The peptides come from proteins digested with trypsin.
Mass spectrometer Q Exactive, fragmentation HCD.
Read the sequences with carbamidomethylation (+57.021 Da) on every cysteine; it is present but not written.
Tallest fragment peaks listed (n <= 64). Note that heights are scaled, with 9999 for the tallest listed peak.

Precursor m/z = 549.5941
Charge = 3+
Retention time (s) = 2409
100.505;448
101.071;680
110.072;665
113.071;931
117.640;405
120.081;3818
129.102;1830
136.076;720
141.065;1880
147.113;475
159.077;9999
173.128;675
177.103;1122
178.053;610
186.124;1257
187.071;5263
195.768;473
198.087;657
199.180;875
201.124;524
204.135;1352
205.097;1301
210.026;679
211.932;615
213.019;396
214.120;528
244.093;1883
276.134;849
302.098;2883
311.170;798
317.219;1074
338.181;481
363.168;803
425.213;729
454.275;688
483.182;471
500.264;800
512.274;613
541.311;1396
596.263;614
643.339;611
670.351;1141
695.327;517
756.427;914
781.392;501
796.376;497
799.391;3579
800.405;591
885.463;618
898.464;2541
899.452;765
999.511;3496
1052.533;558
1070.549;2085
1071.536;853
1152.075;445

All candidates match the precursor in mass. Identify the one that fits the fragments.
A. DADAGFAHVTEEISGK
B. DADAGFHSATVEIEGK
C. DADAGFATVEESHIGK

Answer: C (DADAGFATVEESHIGK).

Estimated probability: 0.99
Ion assignments:
110.07 → immonium H
120.08 → immonium F
129.10 → y1-H2O
147.11 → y1
159.08 → a2
173.13 → internal TV-CO
177.10 → internal GF-CO
186.12 → y2-H2O
187.07 → b2
201.12 → internal TV
204.14 → y2
205.10 → internal GF
244.09 → internal DAG
276.13 → internal AGF
302.10 → b3
317.22 → y3
338.18 → internal SHI
454.28 → y4
483.18 → internal EESH
500.26 → y9++
541.31 → y5
670.35 → y6
799.39 → y7
898.46 → y8
999.51 → y9
1052.53 → y10-H2O
1070.55 → y10